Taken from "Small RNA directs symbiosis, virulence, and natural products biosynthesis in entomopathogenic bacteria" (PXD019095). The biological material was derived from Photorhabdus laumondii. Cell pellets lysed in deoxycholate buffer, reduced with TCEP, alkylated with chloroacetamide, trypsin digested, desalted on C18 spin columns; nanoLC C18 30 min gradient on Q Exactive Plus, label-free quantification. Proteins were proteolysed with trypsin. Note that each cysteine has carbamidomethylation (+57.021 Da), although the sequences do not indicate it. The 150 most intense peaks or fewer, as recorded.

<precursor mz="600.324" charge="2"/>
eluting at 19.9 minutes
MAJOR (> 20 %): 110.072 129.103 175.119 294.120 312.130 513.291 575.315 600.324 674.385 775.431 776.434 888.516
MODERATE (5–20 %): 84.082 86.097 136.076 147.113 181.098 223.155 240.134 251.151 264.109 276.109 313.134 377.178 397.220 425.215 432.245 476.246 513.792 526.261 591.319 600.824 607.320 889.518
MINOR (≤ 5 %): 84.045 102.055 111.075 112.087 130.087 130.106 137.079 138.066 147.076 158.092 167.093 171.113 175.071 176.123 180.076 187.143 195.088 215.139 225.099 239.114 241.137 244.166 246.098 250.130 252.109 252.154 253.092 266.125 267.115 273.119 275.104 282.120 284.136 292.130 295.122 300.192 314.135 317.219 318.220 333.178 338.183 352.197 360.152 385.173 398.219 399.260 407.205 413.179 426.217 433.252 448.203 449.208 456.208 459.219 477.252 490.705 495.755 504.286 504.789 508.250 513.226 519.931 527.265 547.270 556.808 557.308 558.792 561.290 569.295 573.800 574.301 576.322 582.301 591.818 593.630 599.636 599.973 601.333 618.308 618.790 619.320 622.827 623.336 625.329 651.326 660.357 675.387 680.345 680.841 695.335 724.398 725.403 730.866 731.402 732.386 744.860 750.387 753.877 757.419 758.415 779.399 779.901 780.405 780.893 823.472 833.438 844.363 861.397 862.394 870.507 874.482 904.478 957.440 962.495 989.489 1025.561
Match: SSHITVVVSDR
Assignment confidence: very strong
Runners-up: none in contention
Formula: C50H86N16O18; Calculated monoisotopic mass: 1198.6306 Da; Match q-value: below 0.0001; Protein: Large ribosomal subunit protein uL22 (rplV, Q7MYF6); Location: 100-110; Taxon: Photorhabdus laumondii; Precursor neutral mass: 1198.633 Da
Matched peaks: 775.431 is y7, 312.130 is b3, 888.516 is y8, 110.072 is imm(H), 600.324 is prec++, 513.291 is y9++, 776.434 is y7 M+1, 175.119 is y1, 294.120 is b3-H2O, 575.315 is y5, 674.385 is y6, 425.215 is b4, 889.518 is y8 M+1, 600.824 is prec++ M+1, 513.792 is y9++ M+1, 251.151 is internal HI, 223.155 is internal HI-CO, 476.246 is y4, 591.319 is prec-H2O++, 397.220 is a4, 526.261 is b5, 313.134 is b3 M+1, 86.097 is imm(L/I), 607.320 is b6-H2O, 377.178 is y3, 675.387 is y6 M+1, 508.250 is b5-H2O, 504.286 is y9-H2O++, 557.308 is y5-H2O, 556.808 is y10++, 225.099 is internal SH, 576.322 is y5 M+1, 591.818 is prec-H2O++ M+1, 426.217 is b4 M+1, 625.329 is b6, 724.398 is b7, 407.205 is b4-H2O, 314.135 is b3 M+2, 360.152 is y3-NH3, 295.122 is b3-H2O M+1, 300.192 is internal TVV, 757.419 is y7-H2O, 175.071 is b2, 725.403 is b7 M+1, 459.219 is y4-NH3, 870.507 is y8-H2O, 111.075 is imm(H) M+1, 158.092 is y1-NH3, 504.789 is y9-H2O++ M+1, 284.136 is a3, 252.154 is internal HI M+1, 352.197 is internal HIT, 273.119 is y2-NH3, 338.183 is internal SHI, 112.087 is imm(R-NH3), 215.139 is internal IT, 477.252 is y4 M+1, 147.076 is a2, 527.265 is b5 M+1, 758.415 is y7-H2O M+1, 823.472 is b8, 398.219 is a4 M+1, 176.123 is y1 M+1, 187.143 is internal IT-CO, 399.260 is internal TVVV, 601.333 is prec++ M+2